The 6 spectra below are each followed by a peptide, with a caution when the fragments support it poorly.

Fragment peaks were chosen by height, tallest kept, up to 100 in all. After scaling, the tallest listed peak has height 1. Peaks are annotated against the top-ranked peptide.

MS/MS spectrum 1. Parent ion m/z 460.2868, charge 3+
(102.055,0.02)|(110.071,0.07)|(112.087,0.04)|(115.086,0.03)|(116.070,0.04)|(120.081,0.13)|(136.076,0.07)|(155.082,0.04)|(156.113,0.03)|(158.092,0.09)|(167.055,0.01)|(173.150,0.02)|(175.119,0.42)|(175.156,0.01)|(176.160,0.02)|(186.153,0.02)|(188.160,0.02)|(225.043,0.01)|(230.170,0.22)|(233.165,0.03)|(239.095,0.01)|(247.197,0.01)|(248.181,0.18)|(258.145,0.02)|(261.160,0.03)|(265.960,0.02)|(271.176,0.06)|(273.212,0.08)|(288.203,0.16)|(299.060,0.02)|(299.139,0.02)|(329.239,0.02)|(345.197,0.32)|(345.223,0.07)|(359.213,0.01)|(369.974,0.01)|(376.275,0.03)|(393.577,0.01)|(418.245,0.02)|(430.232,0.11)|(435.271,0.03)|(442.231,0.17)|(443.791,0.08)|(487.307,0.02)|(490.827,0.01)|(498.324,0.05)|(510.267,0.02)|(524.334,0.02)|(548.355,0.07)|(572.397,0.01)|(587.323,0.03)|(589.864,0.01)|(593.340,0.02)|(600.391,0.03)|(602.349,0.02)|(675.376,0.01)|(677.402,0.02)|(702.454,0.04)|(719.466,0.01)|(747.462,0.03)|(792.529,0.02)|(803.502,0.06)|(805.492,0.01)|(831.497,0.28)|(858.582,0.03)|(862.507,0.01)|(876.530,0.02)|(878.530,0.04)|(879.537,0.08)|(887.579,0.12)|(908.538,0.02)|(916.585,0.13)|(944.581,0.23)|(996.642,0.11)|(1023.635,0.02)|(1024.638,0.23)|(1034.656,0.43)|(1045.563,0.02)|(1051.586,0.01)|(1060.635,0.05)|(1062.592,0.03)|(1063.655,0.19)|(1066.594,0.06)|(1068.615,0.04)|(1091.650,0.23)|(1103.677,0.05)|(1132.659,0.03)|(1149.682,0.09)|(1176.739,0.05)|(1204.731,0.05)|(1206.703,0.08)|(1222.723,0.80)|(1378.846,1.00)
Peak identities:
175.119	y1
288.203	y2
435.271	y3
548.355	y4
677.402	y5
1034.656	y6
345.197	b1
702.454	b2
831.497	b3
944.581	b4
1091.650	b5
1204.731	b6
158.092	y1-NH3
271.176	y2-NH3
418.245	y3-NH3
803.502	a3
916.585	a4
1063.655	a5
1176.739	a6
1378.846	parent
600.391	internal-K[TMT6plex]EI
747.462	internal-K[TMT6plex]EIF
102.055	imm E
112.087	imm R-NH3
120.081	imm F
230.170	tag ion
ID: [TMT6plex]-N[Deamidated]K[TMT6plex]EIFLR
Probability correct: 0.99
Order not shown by the fragments: none

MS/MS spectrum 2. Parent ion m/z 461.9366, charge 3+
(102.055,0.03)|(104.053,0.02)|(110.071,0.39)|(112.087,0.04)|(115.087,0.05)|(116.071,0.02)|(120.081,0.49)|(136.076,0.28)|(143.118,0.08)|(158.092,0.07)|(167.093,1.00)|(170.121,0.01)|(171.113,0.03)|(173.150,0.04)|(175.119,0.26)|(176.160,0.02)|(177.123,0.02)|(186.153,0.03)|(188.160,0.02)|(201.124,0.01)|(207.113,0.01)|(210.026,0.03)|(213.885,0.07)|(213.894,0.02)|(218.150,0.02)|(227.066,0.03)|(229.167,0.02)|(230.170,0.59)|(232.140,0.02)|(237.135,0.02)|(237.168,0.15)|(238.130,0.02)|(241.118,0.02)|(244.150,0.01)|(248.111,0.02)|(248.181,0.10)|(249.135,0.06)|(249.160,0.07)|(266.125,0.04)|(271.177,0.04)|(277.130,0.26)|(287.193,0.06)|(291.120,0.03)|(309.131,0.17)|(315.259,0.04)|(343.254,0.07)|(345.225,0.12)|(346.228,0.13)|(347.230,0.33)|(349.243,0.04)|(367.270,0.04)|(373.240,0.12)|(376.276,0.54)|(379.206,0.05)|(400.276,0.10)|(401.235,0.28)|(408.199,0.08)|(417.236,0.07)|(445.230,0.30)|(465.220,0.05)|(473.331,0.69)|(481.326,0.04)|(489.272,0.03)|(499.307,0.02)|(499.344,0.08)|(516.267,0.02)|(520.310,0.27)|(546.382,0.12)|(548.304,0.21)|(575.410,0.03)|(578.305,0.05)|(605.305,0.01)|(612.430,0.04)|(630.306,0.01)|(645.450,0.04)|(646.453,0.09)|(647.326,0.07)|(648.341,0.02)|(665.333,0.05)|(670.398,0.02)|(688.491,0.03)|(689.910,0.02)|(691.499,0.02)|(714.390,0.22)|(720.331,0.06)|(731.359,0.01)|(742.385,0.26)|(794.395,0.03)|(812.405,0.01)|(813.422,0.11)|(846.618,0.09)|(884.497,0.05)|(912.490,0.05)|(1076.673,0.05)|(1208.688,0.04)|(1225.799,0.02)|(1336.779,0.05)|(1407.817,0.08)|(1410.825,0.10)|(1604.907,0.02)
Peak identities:
376.276	y1
473.331	y2
237.168	y2++
309.131	b3
408.199	b4
465.220	b5
578.305	b6
665.333	b7
812.405	b8
291.120	b3-H2O
647.326	b7-H2O
794.395	b8-H2O
110.071	imm H
120.081	imm F
230.170	tag ion
ID: NGHVGISFVPK[TMT6plex]
Probability correct: 0.99
Order not shown by the fragments: N1-H3

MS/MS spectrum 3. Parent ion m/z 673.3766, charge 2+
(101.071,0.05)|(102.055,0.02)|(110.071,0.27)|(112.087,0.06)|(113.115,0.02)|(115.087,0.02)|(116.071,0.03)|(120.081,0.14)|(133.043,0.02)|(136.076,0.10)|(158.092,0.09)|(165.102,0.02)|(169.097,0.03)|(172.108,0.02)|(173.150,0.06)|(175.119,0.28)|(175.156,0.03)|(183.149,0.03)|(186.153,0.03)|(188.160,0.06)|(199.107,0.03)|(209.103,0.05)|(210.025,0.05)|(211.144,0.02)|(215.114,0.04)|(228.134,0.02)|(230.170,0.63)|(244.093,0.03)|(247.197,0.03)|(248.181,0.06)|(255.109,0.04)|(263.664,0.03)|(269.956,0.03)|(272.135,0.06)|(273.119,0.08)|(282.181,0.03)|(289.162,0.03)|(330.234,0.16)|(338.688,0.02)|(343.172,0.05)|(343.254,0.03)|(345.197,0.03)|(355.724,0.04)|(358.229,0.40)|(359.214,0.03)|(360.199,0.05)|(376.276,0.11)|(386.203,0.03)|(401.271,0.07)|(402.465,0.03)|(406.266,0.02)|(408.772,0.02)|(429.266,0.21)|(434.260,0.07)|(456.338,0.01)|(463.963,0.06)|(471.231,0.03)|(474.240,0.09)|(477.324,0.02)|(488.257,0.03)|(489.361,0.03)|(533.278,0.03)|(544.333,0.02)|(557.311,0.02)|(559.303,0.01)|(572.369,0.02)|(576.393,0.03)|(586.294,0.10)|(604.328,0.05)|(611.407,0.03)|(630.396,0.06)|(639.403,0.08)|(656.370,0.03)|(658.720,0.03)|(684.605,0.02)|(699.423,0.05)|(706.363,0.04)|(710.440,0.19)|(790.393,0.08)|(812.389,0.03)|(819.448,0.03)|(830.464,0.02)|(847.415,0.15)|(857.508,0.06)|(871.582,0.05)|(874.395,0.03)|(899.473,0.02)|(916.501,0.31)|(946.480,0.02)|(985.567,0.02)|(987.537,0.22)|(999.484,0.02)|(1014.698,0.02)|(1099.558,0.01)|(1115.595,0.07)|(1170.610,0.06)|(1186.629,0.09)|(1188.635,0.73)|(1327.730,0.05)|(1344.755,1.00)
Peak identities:
175.119	y1
289.162	y3
360.199	y4
488.257	y5
706.363	y7
819.448	y8
916.501	y9
987.537	y10
358.229	b1
429.266	b2
639.403	b4
710.440	b5
857.508	b6
985.567	b7
158.092	y1-NH3
215.114	y2-NH3
272.135	y3-NH3
343.172	y4-NH3
471.231	y5-NH3
899.473	y9-NH3
330.234	a1
401.271	a2
611.407	a4
1344.755	parent
282.181	internal-APL
557.311	internal-PLAFQ
101.071	imm Q
112.087	imm R-NH3
120.081	imm F
230.170	tag ion
ID: [TMT6plex]-QAPLAFQAGGR picked at isotope +1
Probability correct: 0.90
Order not shown by the fragments: none

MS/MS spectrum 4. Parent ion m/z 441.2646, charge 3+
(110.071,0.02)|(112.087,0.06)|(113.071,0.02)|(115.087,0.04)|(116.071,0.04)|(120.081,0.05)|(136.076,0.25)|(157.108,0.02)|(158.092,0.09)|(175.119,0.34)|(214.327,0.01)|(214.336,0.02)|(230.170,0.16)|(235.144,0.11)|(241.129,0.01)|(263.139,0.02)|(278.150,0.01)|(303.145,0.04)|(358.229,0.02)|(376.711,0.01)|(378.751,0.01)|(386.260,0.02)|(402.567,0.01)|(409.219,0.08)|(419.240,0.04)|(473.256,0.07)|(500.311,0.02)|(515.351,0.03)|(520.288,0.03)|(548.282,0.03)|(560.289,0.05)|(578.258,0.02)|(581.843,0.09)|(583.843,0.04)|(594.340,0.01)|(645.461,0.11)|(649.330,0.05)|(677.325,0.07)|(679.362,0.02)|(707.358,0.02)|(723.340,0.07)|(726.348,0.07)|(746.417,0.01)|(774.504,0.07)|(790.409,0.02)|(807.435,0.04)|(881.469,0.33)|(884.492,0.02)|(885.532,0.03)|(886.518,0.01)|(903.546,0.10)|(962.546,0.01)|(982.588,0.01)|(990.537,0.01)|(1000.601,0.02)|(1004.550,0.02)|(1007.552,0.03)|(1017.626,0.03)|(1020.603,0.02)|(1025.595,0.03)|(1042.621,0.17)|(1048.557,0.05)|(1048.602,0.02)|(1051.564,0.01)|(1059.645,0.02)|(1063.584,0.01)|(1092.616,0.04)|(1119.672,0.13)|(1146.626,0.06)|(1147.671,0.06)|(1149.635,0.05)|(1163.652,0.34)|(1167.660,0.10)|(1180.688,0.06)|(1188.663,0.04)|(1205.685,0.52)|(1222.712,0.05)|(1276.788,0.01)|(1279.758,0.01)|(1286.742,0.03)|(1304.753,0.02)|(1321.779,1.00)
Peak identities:
175.119	y1
645.461	y3
774.504	y4
903.546	y5
1059.645	y6
1222.712	y7
263.139	b2
419.240	b3
548.282	b4
677.325	b5
790.409	b6
1147.671	b7
157.108	y1-H2O
158.092	y1-NH3
515.351	y2-NH3
378.751	y4-H2O++
885.532	y5-H2O
886.518	y5-NH3
1042.621	y6-NH3
1205.685	y7-NH3
235.144	a2
520.288	a4
649.330	a5
1119.672	a7
1321.779	parent
578.258	internal-YREE
112.087	imm R-NH3
136.076	imm Y
230.170	tag ion
ID: VYREELK[TMT6plex]R
Probability correct: 0.99
Order not shown by the fragments: none

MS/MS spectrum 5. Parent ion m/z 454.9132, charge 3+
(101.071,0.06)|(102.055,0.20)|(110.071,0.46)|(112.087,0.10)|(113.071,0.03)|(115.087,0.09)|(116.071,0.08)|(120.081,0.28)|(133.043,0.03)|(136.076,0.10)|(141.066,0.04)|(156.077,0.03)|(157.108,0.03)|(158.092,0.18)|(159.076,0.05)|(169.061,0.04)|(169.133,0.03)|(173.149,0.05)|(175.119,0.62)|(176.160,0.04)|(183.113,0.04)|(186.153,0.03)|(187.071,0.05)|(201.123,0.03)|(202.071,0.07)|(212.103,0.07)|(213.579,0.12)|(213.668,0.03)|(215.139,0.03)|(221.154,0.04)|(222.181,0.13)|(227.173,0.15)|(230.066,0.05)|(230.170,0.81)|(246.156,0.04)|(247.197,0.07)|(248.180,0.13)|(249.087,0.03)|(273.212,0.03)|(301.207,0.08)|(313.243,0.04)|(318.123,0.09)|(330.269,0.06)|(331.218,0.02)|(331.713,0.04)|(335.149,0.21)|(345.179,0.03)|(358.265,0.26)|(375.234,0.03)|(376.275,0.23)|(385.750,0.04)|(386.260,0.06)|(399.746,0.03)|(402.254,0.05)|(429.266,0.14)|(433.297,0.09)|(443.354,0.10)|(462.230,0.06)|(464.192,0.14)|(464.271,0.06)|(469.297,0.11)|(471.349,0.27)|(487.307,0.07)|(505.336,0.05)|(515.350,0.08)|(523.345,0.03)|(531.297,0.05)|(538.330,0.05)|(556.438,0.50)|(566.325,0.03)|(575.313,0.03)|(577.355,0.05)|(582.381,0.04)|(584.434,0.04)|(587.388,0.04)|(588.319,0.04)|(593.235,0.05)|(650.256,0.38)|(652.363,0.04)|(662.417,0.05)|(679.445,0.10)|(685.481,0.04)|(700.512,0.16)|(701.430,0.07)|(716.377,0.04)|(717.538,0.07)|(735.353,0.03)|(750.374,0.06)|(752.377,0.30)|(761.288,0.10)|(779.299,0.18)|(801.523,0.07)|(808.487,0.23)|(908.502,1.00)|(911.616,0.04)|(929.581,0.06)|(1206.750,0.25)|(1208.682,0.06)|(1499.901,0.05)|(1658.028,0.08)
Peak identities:
175.119	y1
335.149	y2
464.192	y3
593.235	y4
650.256	y5
779.299	y6
471.349	b2
584.434	b3
385.750	b5++
157.108	y1-H2O
158.092	y1-NH3
318.123	y2-NH3
761.288	y6-H2O
227.173	b2-H2O++
330.269	a1
443.354	a2
556.438	a3
102.055	imm E
112.087	imm R-NH3
133.043	imm C(cam)
230.170	tag ion
ID: K[TMT6plex]LLEGEEC[Carbamidomethyl]R
Probability correct: 0.65
Alternative assignments: [TMT6plex]-KLLEGEEC[Carbamidomethyl]R (0.35)
The site of the modification is ambiguous.

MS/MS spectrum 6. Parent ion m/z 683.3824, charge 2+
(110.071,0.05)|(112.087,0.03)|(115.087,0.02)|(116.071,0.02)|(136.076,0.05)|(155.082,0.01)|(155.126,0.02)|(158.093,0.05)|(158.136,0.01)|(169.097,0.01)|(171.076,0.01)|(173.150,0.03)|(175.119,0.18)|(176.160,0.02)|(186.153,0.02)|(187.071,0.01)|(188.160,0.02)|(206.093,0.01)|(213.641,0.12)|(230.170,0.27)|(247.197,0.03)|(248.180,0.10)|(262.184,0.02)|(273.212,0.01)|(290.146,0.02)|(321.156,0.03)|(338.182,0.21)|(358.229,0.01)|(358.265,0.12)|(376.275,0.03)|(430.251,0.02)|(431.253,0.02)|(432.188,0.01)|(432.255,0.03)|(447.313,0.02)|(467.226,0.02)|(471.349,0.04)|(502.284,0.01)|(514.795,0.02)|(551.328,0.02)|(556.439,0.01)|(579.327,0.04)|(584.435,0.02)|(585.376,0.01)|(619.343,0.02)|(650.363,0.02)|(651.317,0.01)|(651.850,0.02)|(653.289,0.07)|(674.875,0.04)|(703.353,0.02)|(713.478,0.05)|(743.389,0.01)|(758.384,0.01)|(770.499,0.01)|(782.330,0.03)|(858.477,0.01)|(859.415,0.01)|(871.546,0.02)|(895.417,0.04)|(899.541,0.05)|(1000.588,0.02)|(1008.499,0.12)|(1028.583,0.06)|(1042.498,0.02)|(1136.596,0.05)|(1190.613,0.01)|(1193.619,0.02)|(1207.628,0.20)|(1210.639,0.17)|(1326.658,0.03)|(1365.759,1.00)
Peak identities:
175.119	y1
338.182	y2
467.226	y3
653.289	y5
782.330	y6
895.417	y7
1008.499	y8
358.265	b1
471.349	b2
584.435	b3
713.478	b4
770.499	b5
899.541	b6
1028.583	b7
514.795	b7++
158.093	y1-NH3
321.156	y2-NH3
556.439	a3
871.546	a6
1000.588	a7
674.875	parent-NH3++
1365.759	parent
112.087	imm R-NH3
136.076	imm Y
230.170	tag ion
ID: [TMT6plex]-KLLEGEEYR
Probability correct: 0.50
Alternative assignments: K[TMT6plex]LLEGEEYR (0.45)
The site of the modification is ambiguous.

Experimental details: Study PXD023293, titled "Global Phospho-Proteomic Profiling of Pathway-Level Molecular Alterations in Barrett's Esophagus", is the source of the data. Species of origin: Homo sapiens. Cleavage enzyme: trypsin. The experiment used Q Exactive HF-X as its mass spectrometer. The peak lists were processed by MaxQuant, which moves fragments of known charge to their 1+ m/z.